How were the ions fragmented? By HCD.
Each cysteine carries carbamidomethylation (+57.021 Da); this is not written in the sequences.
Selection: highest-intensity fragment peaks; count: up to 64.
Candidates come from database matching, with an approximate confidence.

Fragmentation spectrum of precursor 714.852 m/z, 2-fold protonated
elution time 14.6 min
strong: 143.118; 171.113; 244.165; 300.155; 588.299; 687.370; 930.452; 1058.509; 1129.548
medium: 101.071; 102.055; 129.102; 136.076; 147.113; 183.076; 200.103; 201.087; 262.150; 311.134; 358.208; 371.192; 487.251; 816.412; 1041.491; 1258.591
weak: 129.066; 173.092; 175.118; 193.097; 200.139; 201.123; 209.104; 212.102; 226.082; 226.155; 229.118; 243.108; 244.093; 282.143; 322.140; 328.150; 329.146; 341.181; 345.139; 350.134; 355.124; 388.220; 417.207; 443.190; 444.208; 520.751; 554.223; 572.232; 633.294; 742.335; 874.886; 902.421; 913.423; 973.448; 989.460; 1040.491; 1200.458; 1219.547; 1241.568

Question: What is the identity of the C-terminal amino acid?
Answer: K (lysine).

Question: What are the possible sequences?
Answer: AVEAQNEVTENPK
Estimated probability: 99%
Also possible: nothing close

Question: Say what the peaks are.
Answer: immonium Q 101.071; immonium E 102.055; y1-H2O+ 129.102; a2+ 143.118; y1+ 147.113; b2+ 171.113; EA-CO internal 173.092; EA-H2O internal 183.076; AQ internal 200.103; EA internal 201.087; VT internal 201.123; NP internal 212.102; NE-H2O internal 226.082; y2-H2O+ 226.155; VE internal 229.118; QN internal 243.108; NE internal 244.093; y2+ 244.165; b3-H2O+ 282.143; b3+ 300.155; EAQ-H2O internal 311.134; EAQ internal 329.146; y3-NH3+ 341.181; TEN internal 345.139; y3+ 358.208; b4+ 371.192; EAQN internal 443.190; NEVT internal 444.208; y4+ 487.251; y9-H2O++ 520.751; y5+ 588.299; y6+ 687.370; b7+ 742.335; y7+ 816.412; y8-NH3+ 913.423; y8+ 930.452; y9-H2O+ 1040.491; y9-NH3+ 1041.491; y9+ 1058.509; y10+ 1129.548; y11-NH3+ 1241.568; y11+ 1258.591